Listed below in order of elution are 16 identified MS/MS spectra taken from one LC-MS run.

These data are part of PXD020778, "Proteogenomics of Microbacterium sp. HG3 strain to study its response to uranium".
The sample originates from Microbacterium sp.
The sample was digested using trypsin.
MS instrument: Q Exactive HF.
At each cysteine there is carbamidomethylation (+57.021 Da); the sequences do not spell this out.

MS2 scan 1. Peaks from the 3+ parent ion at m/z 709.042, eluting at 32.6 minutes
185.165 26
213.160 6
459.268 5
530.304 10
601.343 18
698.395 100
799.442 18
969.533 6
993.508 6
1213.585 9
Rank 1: LVKEHEADAYGLTPAAVQGR, probability 90%
Peak identities: 185.17 a(2), 213.16 b(2), 459.27 y(4), 530.30 y(5), 601.34 y(6), 698.40 y(7), 799.44 y(8), 993.51 b(9), 1213.59 b(11)

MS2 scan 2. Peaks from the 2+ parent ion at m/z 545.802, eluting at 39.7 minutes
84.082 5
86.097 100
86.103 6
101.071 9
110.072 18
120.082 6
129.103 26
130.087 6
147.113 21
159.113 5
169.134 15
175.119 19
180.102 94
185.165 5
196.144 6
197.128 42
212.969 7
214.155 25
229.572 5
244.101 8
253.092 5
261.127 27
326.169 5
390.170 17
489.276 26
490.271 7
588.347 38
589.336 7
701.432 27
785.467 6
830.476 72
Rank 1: LM[Oxidation]ELVNVTR, probability 99%
Peak identities: 86.10 L/I immonium, 175.12 y(1), 197.13 b(2)-64, 261.13 b(2), 326.17 b(3)-64, 390.17 b(3), 489.28 y(4), 588.35 y(5), 701.43 y(6), 830.48 y(7)

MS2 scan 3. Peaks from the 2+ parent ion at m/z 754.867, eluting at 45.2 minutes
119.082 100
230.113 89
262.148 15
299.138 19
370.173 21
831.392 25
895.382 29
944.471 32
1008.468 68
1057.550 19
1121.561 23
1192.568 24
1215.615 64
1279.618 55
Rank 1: TQSALLEVM[Oxidation]EESR, probability 99%
Peak identities: 230.11 b(2), 262.15 y(2), 299.14 b(3)-18, 370.17 b(4)-18, 895.38 y(7), 944.47 y(8)-64, 1008.47 y(8), 1057.55 y(9)-64, 1121.56 y(9), 1215.62 y(11)-64, 1279.62 y(11)

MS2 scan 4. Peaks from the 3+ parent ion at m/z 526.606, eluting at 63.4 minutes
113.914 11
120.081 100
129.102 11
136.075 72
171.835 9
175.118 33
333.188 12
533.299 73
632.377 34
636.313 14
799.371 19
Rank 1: AGHELGAYFVSLSAR, probability 90%
Peak identities: 120.08 F immonium, 136.08 Y immonium, 175.12 y(1), 333.19 y(3), 533.30 y(5), 632.38 y(6), 636.31 b(7), 799.37 b(8)

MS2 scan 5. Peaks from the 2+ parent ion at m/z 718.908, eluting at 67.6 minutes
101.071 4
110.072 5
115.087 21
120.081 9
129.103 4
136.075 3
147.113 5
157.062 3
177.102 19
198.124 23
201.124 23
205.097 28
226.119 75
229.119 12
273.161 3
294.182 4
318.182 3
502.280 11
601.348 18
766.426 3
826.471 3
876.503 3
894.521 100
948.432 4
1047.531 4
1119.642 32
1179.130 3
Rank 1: GFLPQPGPIHVFK, probability 90%
Peak identities: 101.07 Q immonium, 110.07 H immonium, 120.08 F immonium, 129.10 y(1)-18, 147.11 y(1), 177.10 a(2), 198.12 internal PQ-28, 205.10 b(2), 226.12 internal PQ, 294.18 y(2), 318.18 b(3), 502.28 internal PGPIH, 601.35 internal PGPIHV, 894.52 y(8), 1119.64 y(10)

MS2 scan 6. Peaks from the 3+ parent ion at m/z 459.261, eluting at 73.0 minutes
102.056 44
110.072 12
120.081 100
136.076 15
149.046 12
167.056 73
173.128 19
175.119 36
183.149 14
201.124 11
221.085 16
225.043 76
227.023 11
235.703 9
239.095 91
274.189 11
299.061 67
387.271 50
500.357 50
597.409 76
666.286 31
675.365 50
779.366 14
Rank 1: EDHGLNLPLLVR, probability 99%
Peak identities: 102.06 a(1), 110.07 H immonium, 175.12 y(1), 274.19 y(2), 387.27 y(3), 500.36 y(4), 597.41 y(5), 666.29 b(6), 779.37 b(7)

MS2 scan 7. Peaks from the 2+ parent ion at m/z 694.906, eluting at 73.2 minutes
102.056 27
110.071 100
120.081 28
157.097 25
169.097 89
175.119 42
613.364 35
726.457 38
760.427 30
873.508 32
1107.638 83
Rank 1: APIPFHLLPEVR, probability 90%
Peak identities: 102.06 E immonium, 110.07 H immonium, 120.08 F immonium, 169.10 b(2), 175.12 y(1), 613.36 y(5), 726.46 y(6), 1107.64 y(9)

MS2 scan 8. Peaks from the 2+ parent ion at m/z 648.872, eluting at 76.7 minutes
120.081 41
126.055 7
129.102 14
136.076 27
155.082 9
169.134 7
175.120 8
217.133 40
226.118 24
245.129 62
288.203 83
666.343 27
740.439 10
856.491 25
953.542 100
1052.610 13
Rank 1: FPVPPSVAVDLR, probability 90%
Peak identities: 120.08 F immonium, 175.12 y(1), 217.13 a(2), 245.13 b(2), 288.20 y(2), 856.49 y(8), 953.54 y(9), 1052.61 y(10)

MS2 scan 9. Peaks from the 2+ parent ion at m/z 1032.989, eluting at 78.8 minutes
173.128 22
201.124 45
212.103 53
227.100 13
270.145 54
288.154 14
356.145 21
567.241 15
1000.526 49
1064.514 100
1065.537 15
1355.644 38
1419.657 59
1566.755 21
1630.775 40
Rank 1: TVSFPNPEEPGAM[Oxidation]DLAFAR, probability 90%
Peak identities: 173.13 a(2), 201.12 b(2), 212.10 internal PN, 227.10 internal PE, 270.15 b(3)-18, 288.15 b(3), 356.15 internal PEE, 567.24 internal PNPEE, 1000.53 y(10)-64, 1064.51 y(10), 1419.66 y(13), 1566.76 y(15)-64, 1630.78 y(15)

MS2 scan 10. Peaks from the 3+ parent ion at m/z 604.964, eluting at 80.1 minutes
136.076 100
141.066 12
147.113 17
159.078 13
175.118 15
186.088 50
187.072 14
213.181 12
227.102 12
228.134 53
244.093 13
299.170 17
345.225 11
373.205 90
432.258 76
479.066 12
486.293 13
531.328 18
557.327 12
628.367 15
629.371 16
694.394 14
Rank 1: ANILDQYGEDYVSAVR, probability 90%
Peak identities: 136.08 Y immonium, 141.07 internal SA-18, 159.08 internal SA, 175.12 y(1), 186.09 b(2), 187.07 internal GE, 244.09 internal DQ, 299.17 b(3), 345.23 y(3), 432.26 y(4), 531.33 y(5), 694.39 y(6)
Probably mixed in: GAVADASLDAAELAALPEK/3 at m/z 604.65, with 147.11 y(1), 228.13 b(3), 486.29 y(4), 557.33 y(5), 628.37 y(6)

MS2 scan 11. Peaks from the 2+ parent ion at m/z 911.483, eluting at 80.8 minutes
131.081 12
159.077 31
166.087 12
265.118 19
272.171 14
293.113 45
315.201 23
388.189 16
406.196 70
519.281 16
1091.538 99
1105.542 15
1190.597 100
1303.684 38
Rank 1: EYLLIVGTSSSESALPR, probability 90%
Peak identities: 131.08 internal GT-28, 159.08 internal GT, 265.12 a(2), 272.17 y(2), 293.11 b(2), 388.19 b(3)-18, 406.20 b(3), 519.28 b(4), 1091.54 y(11), 1190.60 y(12), 1303.68 y(13)

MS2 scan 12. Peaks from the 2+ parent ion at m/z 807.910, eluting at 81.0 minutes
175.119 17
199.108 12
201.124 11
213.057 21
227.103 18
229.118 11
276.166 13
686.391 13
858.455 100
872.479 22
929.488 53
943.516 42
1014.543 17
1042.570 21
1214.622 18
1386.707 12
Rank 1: VETAGDLAPALAEAMR, probability 90%
Peak identities: 175.12 y(1), 201.12 a(2), 229.12 b(2), 858.46 y(8), 929.49 y(9), 1042.57 y(10), 1214.62 y(12), 1386.71 y(14)
Probably mixed in: TSPEWAAWANGVAVR/2 at m/z 807.91, with 686.39 y(7), 872.48 y(8), 943.52 y(9), 1014.54 y(10)

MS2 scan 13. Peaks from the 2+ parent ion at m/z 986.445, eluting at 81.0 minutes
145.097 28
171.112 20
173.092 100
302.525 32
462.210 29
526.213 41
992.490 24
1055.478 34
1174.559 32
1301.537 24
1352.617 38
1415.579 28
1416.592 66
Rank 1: TAVDGINDMSESLLGM[Oxidation]M[Oxidation]R, probability 90%
Peak identities: 145.10 a(2), 171.11 internal AV, 173.09 b(2), 462.21 y(4)-64, 526.21 y(4), 1055.48 y(9), 1301.54 y(11), 1415.58 y(12)

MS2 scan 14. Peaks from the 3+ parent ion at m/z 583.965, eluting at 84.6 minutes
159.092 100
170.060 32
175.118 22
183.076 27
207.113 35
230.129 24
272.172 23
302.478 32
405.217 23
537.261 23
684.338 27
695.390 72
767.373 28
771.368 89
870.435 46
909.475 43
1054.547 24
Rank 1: AQNPDAVAIVSFDQFK, probability 90%
Peak identities: 183.08 b(2)-17, 405.22 y(3)-17, 537.26 y(4), 684.34 y(5), 767.37 b(8), 771.37 y(6), 870.44 y(7), 1054.55 y(9)

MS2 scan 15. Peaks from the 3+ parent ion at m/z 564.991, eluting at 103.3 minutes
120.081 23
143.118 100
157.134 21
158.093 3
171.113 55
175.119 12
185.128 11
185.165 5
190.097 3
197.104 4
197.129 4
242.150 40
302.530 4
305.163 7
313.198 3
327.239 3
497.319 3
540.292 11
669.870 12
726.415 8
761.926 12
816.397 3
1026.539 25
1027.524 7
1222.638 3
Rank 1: GIALVGRPLFEAFFR, probability 99%
Peak identities: 120.08 F immonium, 143.12 a(2), 157.13 internal IA-28, 158.09 y(1)-17, 171.11 b(2), 175.12 y(1), 185.13 internal IA, 242.15 b(3), 305.16 y(2)-17, 313.20 internal VGR, 540.29 y(4), 669.87 y(11)^2+, 726.42 y(12)^2+, 761.93 y(13)^2+, 816.40 y(6), 1026.54 y(8), 1222.64 y(10)-17

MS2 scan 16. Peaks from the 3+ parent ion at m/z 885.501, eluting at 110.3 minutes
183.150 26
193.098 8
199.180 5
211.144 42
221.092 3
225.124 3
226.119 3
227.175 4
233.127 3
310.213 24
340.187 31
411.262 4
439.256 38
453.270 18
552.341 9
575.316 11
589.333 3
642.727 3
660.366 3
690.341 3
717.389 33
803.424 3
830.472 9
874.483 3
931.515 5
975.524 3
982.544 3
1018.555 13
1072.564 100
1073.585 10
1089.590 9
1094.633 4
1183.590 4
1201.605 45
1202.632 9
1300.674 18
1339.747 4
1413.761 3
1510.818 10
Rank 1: ILPEELHLPAPEILASTLGAEVVSR, probability 85%; or ILPQELHLPAPEILASTLGAEVVSR isolated at M+1, probability 5%
Different peptides fit this precursor.
Peak identities for the first candidate: 199.18 a(2), 227.18 b(2), 340.19 internal LPE, 453.27 b(4), 589.33 y(5), 660.37 y(6), 717.39 y(7), 830.47 y(8), 931.52 y(9), 1018.56 y(10), 1072.56 y(11)-17, 1089.59 y(11)